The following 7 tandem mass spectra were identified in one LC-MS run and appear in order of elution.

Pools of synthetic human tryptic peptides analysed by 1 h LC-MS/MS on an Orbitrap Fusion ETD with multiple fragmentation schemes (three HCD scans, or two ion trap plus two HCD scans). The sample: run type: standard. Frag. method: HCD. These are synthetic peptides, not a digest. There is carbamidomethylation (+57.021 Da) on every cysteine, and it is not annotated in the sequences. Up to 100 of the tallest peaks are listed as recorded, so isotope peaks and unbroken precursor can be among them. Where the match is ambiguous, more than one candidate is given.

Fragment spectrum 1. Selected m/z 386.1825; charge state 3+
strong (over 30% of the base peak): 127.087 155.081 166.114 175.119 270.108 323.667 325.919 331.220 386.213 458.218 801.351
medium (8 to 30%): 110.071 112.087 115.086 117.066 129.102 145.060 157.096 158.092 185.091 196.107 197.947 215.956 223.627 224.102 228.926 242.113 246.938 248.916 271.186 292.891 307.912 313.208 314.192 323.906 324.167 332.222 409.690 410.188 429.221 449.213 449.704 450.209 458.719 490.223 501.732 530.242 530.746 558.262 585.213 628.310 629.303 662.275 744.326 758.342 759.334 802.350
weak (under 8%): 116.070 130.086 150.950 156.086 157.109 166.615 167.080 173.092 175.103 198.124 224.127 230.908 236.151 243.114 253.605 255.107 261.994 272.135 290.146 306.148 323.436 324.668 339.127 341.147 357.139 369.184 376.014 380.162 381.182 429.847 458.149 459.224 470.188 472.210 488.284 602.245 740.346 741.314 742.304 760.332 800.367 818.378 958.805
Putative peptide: PGSPGDAEDRR
Match confidence: near certain, 99%
Close rivals: none
Share of listed intensity explained: 70%
Fragment assignments: 112.087 (Imm-R-NH3), 117.066 (internal GS-CO), 127.087 (a2), 145.060 (internal GS), 155.081 (b2), 156.086 (b2 isotope), 157.096 (internal SP-CO), 157.109 (y1-H2O), 158.092 (y1-NH3), 166.114 (y2++), 166.615 (y2++ isotope), 167.080 (internal SP-H2O), 175.119 (y1), 185.091 (internal SP), 223.627 (y3++), 224.102 (b3-H2O), 224.127 (y3++ isotope), 242.113 (b3), 243.114 (b3 isotope), 270.108 (internal PGD), 272.135 (internal DR), 313.208 (y2-H2O), 314.192 (y2-NH3), 323.667 (y5++), 324.167 (y5++ isotope), 324.668 (y5++ 2nd isotope), 331.220 (y2), 332.222 (y2 isotope), 341.147 (internal PGDA), 357.139 (internal SPGD), 381.182 (y6++), 409.690 (y7++), 410.188 (y7++ isotope), 429.221 (y3-NH3), 449.213 (y8-H2O++), 449.704 (y8-NH3++), 450.209 (y8-NH3++ isotope), 458.218 (y8++), 458.719 (y8++ isotope), 459.224 (y8++ 2nd isotope), 470.188 (internal PGDAE), 501.732 (y9++), 530.242 (y10++), 530.746 (y10++ isotope), 558.262 (y4-NH3), 585.213 (internal PGDAED), 628.310 (y5-H2O), 629.303 (y5-NH3), 744.326 (y6-NH3), 800.367 (y7-H2O), 801.351 (y7-NH3), 802.350 (y7-NH3 isotope), 818.378 (y7)

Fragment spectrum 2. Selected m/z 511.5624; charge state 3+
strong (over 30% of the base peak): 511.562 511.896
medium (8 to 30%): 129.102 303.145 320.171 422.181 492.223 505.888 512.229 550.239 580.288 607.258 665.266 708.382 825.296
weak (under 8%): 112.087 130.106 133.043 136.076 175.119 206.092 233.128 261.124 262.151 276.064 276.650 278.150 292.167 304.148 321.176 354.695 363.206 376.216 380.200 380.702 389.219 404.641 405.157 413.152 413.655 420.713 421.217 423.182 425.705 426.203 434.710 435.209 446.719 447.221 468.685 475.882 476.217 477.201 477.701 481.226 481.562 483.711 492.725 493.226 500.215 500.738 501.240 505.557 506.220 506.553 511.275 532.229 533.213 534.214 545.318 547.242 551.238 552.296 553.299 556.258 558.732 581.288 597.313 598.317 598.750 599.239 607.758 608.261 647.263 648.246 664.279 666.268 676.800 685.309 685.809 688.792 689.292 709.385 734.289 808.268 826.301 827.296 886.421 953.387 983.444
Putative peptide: YRPYKCDQCSR
Match confidence: near certain, 99%
Close rivals: none
Share of listed intensity explained: 90%
Fragment assignments: 112.087 (Imm-R-NH3), 133.043 (Imm-C(cam)), 136.076 (Imm-Y), 175.119 (y1), 233.128 (internal PY-CO), 261.124 (internal PY), 262.151 (y2), 276.064 (internal CD), 292.167 (internal YK), 303.145 (b2-NH3), 304.148 (b2-NH3 isotope), 320.171 (b2), 321.176 (b2 isotope), 354.695 (b5++), 389.219 (internal PYK), 404.641 (y6-NH3++), 405.157 (y3-NH3), 413.152 (y6++), 413.655 (y6++ isotope), 422.181 (y3), 423.182 (y3 isotope), 425.705 (b6-H2O++), 426.203 (b6-H2O++ isotope), 434.710 (b6++), 435.209 (b6++ isotope), 468.685 (y7-NH3++), 477.201 (y7++), 477.701 (y7++ isotope), 483.711 (b7-NH3++), 492.223 (b7++), 492.725 (b7++ isotope), 493.226 (b7++ 2nd isotope), 505.557 (p-H2O+++), 505.888 (p-NH3+++), 506.220 (p-NH3+++ isotope), 506.553 (p-NH3+++ 2nd isotope), 511.562 (p+++), 511.896 (p+++ isotope), 512.229 (p+++ 2nd isotope), 532.229 (y4-H2O), 533.213 (y4-NH3), 534.214 (y4-NH3 isotope), 545.318 (internal RPYK), 547.242 (b8-H2O++), 550.239 (y4), 551.238 (y4 isotope), 552.296 (a4), 553.299 (a4 isotope), 556.258 (b8++), 558.732 (y8++), 580.288 (b4), 581.288 (b4 isotope), 598.750 (y9-NH3++), 607.258 (y9++), 607.758 (y9++ isotope), 608.261 (y9++ 2nd isotope), 647.263 (y5-H2O), 648.246 (y5-NH3), 664.279 (internal PYKCD), 665.266 (y5), 666.268 (y5 isotope), 676.800 (y10-NH3++), 685.309 (y10++), 685.809 (y10++ isotope), 708.382 (b5), 709.385 (b5 isotope), 808.268 (y6-NH3), 825.296 (y6), 826.301 (y6 isotope), 953.387 (y7), 983.444 (b7)

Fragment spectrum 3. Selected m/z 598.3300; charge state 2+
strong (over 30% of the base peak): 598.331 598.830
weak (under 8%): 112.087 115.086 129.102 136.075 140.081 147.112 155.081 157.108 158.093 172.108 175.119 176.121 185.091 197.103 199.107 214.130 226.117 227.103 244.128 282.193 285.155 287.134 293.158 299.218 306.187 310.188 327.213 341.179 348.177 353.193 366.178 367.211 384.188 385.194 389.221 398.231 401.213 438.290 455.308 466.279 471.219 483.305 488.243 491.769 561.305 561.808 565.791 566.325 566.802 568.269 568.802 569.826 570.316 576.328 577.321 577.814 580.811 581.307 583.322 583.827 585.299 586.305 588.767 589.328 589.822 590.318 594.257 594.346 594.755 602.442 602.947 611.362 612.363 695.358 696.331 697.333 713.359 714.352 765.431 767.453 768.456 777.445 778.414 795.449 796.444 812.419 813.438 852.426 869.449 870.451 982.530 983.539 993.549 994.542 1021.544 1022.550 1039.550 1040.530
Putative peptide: GRIGVQPSPER
Match confidence: near certain, 99%
Close rivals: none
Share of listed intensity explained: 96%
Fragment assignments: 112.087 (Imm-R-NH3), 157.108 (y1-H2O), 158.093 (y1-NH3), 175.119 (y1), 176.121 (y1 isotope), 185.091 (internal PS), 197.103 (b2-NH3), 199.107 (internal PE-CO), 214.130 (b2), 226.117 (internal QP), 227.103 (internal PE), 285.155 (internal GVQ), 287.134 (y2-NH3), 293.158 (y5++), 299.218 (a3), 306.187 (b6++), 310.188 (b3-NH3), 327.213 (b3), 348.177 (y6-H2O++), 367.211 (b4-NH3), 384.188 (y3-NH3), 385.194 (y3-NH3 isotope), 389.221 (b8-H2O++), 398.231 (b8++), 401.213 (y3), 455.308 (a5), 466.279 (b5-NH3), 471.219 (y4-NH3), 483.305 (b5), 488.243 (y4), 491.769 (y9++), 561.305 (y10-NH3++), 561.808 (y10-NH3++ isotope), 568.269 (y5-NH3), 569.826 (y10++), 585.299 (y5), 586.305 (y5 isotope), 589.328 (p-H2O++), 589.822 (p-NH3++), 590.318 (p-NH3++ isotope), 594.346 (b6-NH3), 598.331 (p++), 598.830 (p++ isotope), 611.362 (b6), 612.363 (b6 isotope), 695.358 (y6-H2O), 696.331 (y6-NH3), 697.333 (y6-NH3 isotope), 713.359 (y6), 767.453 (a8), 768.456 (a8 isotope), 777.445 (b8-H2O), 778.414 (b8-NH3), 795.449 (b8), 812.419 (y7), 852.426 (y8-NH3), 869.449 (y8), 870.451 (y8 isotope), 982.530 (y9), 983.539 (y9 isotope), 993.549 (a10), 1021.544 (b10), 1022.550 (b10 isotope)

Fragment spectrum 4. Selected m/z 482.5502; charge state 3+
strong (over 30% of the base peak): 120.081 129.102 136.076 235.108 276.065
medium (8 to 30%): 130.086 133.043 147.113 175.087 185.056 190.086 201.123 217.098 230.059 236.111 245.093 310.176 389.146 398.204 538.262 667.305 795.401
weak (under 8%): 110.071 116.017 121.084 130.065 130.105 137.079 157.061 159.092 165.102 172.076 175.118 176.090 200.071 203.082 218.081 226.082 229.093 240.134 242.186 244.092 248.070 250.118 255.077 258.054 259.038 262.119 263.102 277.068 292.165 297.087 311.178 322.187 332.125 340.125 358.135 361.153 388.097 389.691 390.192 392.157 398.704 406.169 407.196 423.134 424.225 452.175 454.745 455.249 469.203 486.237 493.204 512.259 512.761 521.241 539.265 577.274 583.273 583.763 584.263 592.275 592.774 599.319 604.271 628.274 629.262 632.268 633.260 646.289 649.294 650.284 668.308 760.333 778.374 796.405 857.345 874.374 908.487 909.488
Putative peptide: DFCDLKENNYK
Match confidence: near certain, 99%
Close rivals: none
Share of listed intensity explained: 75%
Fragment assignments: 120.081 (Imm-F), 121.084 (Imm-F isotope), 129.102 (y1-H2O), 130.086 (y1-NH3), 130.105 (y1-H2O isotope), 133.043 (Imm-C(cam)), 136.076 (Imm-Y), 137.079 (Imm-Y isotope), 147.113 (y1), 226.082 (internal EN-H2O), 229.093 (internal NN), 235.108 (a2), 236.111 (a2 isotope), 242.186 (internal LK), 244.092 (internal EN), 245.093 (b2-H2O), 248.070 (internal CD-CO), 263.102 (b2), 276.065 (internal CD), 277.068 (internal CD isotope), 292.165 (y2-H2O), 310.176 (y2), 311.178 (y2 isotope), 340.125 (internal ENN-H2O), 358.135 (internal ENN), 389.146 (internal CDL), 389.691 (y6-NH3++), 390.192 (y6-NH3++ isotope), 392.157 (internal NNY), 398.204 (y6++), 398.704 (y6++ isotope), 407.196 (y3-NH3), 423.134 (b3), 454.745 (y7++), 455.249 (y7++ isotope), 512.259 (y8++), 512.761 (y8++ isotope), 521.241 (y4-NH3), 538.262 (y4), 539.265 (y4 isotope), 583.273 (y9-H2O++), 583.763 (y9-NH3++), 584.263 (y9-NH3++ isotope), 592.275 (y9++), 592.774 (y9++ isotope), 649.294 (y5-H2O), 650.284 (y5-NH3), 667.305 (y5), 668.308 (y5 isotope), 778.374 (y6-NH3), 795.401 (y6), 796.405 (y6 isotope), 908.487 (y7), 909.488 (y7 isotope)

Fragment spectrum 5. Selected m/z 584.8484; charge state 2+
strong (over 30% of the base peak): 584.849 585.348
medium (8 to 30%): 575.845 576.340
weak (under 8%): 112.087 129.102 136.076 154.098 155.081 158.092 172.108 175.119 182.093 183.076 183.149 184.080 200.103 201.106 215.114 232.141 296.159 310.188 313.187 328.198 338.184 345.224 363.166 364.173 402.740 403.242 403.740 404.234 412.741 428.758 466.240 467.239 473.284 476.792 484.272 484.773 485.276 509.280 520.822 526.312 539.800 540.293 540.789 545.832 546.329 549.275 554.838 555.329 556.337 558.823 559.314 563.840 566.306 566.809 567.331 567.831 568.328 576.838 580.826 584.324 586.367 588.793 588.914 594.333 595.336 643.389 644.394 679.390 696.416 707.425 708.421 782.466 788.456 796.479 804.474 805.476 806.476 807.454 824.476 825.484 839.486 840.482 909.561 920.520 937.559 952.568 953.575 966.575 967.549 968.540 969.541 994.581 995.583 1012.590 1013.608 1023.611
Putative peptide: QALGRGLQLGR
Match confidence: near certain, 99%
Close rivals: none
Share of listed intensity explained: 84%
Fragment assignments: 112.087 (Imm-R-NH3), 158.092 (y1-NH3), 172.108 (a2), 175.119 (y1), 182.093 (b2-H2O), 183.076 (b2-NH3), 184.080 (b2-NH3 isotope), 200.103 (b2), 201.106 (b2 isotope), 215.114 (y2-NH3), 232.141 (y2), 296.159 (b3-NH3), 313.187 (b3), 328.198 (y3-NH3), 345.224 (y3), 412.741 (b8++), 428.758 (y8++), 473.284 (y4), 476.792 (y9-NH3++), 509.280 (b5-NH3), 520.822 (y10++), 526.312 (b5), 566.306 (b6-NH3), 575.845 (p-H2O++), 576.340 (p-NH3++), 576.838 (p-NH3++ isotope), 584.849 (p++), 585.348 (p++ isotope), 643.389 (y6), 644.394 (y6 isotope), 679.390 (b7-NH3), 696.416 (b7), 782.466 (y7-NH3), 796.479 (a8), 807.454 (b8-NH3), 824.476 (b8), 825.484 (b8 isotope), 839.486 (y8-NH3), 840.482 (y8-NH3 isotope), 909.561 (a9), 937.559 (b9), 952.568 (y9-NH3), 953.575 (y9-NH3 isotope), 994.581 (b10), 995.583 (b10 isotope), 1023.611 (y10-NH3)

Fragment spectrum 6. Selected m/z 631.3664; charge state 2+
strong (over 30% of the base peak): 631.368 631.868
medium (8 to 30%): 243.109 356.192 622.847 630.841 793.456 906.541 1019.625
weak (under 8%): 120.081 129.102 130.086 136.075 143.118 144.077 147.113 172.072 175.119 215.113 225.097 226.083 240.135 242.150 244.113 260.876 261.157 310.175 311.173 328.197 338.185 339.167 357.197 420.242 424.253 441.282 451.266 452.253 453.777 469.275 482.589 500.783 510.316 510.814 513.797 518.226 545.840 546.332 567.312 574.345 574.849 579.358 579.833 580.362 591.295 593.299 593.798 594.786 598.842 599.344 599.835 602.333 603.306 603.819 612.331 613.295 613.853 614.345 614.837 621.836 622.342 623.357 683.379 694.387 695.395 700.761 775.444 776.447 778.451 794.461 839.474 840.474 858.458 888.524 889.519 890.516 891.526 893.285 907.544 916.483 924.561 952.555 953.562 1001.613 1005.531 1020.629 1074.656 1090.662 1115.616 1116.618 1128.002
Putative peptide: NGAIIVDRIYK
Match confidence: near certain, 99%
Close rivals: none
Share of listed intensity explained: 82%
Fragment assignments: 129.102 (y1-H2O), 130.086 (y1-NH3), 136.075 (Imm-Y), 144.077 (a2), 147.113 (y1), 172.072 (b2), 215.113 (a3), 225.097 (b3-H2O), 226.083 (b3-NH3), 242.150 (internal GAI), 243.109 (b3), 244.113 (b3 isotope), 310.175 (y2), 328.197 (a4), 338.185 (b4-H2O), 339.167 (b4-NH3), 356.192 (b4), 357.197 (b4 isotope), 420.242 (b8++), 441.282 (a5), 451.266 (b5-H2O), 452.253 (b5-NH3), 453.777 (y7++), 469.275 (b5), 510.316 (y8++), 510.814 (y8++ isotope), 545.840 (y9++), 574.345 (y10++), 574.849 (y10++ isotope), 579.358 (y4), 580.362 (y4 isotope), 631.368 (p++), 631.868 (p++ isotope), 683.379 (b7), 694.387 (y5), 695.395 (y5 isotope), 775.444 (y6-H2O), 776.447 (y6-H2O isotope), 793.456 (y6), 794.461 (y6 isotope), 839.474 (b8), 840.474 (b8 isotope), 888.524 (y7-H2O), 906.541 (y7), 907.544 (y7 isotope), 924.561 (a9), 952.555 (b9), 953.562 (b9 isotope), 1001.613 (y8-H2O), 1019.625 (y8), 1020.629 (y8 isotope), 1090.662 (y9), 1115.616 (b10), 1116.618 (b10 isotope)

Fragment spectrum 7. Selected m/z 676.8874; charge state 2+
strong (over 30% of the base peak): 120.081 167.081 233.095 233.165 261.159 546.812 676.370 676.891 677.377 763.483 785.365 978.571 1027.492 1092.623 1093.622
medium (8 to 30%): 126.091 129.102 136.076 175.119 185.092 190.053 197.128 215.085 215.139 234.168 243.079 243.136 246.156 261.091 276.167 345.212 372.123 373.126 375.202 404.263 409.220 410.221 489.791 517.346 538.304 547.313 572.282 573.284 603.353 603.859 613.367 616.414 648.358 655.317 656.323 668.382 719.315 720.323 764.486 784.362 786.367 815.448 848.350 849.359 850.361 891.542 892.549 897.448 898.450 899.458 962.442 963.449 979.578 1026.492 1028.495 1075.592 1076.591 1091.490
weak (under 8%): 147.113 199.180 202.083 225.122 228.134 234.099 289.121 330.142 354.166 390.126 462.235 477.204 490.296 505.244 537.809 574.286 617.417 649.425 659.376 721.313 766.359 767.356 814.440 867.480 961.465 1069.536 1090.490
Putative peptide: FINSQFVLKTR
Match confidence: near certain, 99%
Close rivals: none
Share of listed intensity explained: 46%
Fragment assignments: 120.081 (Imm-F), 175.119 (y1), 202.083 (internal NS), 228.134 (internal IN), 233.165 (a2), 234.168 (a2 isotope), 261.159 (b2), 276.167 (y2), 330.142 (internal NSQ), 375.202 (b3), 404.263 (y3), 462.235 (b4), 489.791 (y8++), 490.296 (y8++ isotope), 517.346 (y4), 537.809 (y9-H2O++), 538.304 (y9-NH3++), 546.812 (y9++), 547.313 (y9++ isotope), 572.282 (b5-H2O), 603.353 (y10++), 603.859 (y10++ isotope), 616.414 (y5), 617.417 (y5 isotope), 676.891 (p++), 763.483 (y6), 764.486 (y6 isotope), 891.542 (y7), 892.549 (y7 isotope), 978.571 (y8), 979.578 (y8 isotope), 1075.592 (y9-NH3), 1076.591 (y9-NH3 isotope), 1092.623 (y9), 1093.622 (y9 isotope)